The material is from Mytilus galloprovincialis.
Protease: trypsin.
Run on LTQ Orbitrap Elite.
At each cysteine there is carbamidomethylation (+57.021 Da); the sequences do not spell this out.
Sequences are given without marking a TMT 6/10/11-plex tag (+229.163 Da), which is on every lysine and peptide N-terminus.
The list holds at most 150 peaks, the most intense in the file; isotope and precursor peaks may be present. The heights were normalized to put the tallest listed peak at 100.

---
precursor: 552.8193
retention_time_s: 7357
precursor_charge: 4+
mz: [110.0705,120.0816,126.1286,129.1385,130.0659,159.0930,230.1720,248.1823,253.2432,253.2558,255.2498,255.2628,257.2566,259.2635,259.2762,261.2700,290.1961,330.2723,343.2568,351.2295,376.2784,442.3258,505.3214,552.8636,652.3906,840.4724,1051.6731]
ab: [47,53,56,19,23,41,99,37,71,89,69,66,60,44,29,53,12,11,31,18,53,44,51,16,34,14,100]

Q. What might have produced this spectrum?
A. LVHKDWMSTFEK
Confidence: 0.99
Alternative assignments: none found

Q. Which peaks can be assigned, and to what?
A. H immonium at 110.0705, F immonium at 120.0816, tag reporter at 126.1286, tag reporter at 129.1385, W immonium at 159.0930, whole tag at 230.1720, b3++ at 290.1961, b1 at 343.2568, b5+++ at 351.2295, y1 at 376.2784, b2 at 442.3258, y2 at 505.3214, y3 at 652.3906, y5 at 840.4724, b5 at 1051.6731

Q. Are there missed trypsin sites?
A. Total missed: 1 (after K4).

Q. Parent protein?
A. Ribosome-binding protein 1 (MGAL_10B058790, A0A8B6CZE9), residues 480 to 491.

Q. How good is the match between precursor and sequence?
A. The expected m/z is 552.8168, making the error +4.5 ppm.

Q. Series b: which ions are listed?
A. b1, b2, b3 and b5.